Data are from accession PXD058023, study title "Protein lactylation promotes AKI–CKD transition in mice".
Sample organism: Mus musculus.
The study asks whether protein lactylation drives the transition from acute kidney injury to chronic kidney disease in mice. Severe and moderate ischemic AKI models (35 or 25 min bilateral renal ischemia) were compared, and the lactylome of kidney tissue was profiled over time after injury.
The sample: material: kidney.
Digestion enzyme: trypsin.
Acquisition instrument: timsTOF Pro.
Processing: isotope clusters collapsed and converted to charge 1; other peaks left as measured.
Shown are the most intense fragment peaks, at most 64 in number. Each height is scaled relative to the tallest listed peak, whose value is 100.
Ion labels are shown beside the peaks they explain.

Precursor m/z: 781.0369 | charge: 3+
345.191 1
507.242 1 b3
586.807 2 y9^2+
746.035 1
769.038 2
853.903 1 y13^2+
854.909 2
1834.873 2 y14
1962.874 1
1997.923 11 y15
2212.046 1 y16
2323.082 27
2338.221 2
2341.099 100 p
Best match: EK(hib)YQEEFEHFQQELDKK (prob. 40%); something unlisted (prob. 60%)
Observed mass: 2340.089 Da